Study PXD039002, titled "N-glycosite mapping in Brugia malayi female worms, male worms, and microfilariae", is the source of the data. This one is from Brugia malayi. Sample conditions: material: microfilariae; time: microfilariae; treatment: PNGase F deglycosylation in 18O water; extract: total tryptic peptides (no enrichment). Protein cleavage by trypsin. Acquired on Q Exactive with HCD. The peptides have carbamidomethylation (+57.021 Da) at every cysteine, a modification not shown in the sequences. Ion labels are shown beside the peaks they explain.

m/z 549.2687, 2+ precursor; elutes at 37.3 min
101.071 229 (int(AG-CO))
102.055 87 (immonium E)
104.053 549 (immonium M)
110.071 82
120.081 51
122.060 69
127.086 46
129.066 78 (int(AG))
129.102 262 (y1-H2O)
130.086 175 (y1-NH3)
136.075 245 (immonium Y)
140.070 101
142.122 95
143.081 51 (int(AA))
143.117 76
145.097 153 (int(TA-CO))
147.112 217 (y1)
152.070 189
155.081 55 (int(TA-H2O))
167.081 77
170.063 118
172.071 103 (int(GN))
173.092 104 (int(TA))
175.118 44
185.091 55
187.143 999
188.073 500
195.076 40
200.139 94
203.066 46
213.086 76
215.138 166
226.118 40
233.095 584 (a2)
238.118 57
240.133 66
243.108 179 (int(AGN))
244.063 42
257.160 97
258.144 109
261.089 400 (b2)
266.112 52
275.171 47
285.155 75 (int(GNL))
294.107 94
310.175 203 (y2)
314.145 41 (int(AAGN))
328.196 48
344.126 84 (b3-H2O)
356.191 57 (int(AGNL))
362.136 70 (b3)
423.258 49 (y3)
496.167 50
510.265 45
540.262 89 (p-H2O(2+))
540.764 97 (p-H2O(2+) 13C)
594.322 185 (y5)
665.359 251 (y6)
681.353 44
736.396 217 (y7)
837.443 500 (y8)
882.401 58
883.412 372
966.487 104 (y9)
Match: METAAGNLYK (firm)
PTMs: none | Molecular formula: C47H76N12O16S | Monoisotopic mass: 1096.5223 Da | Bonds covered: 8 of 9 | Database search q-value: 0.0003 | Neutral mass: 1096.523 Da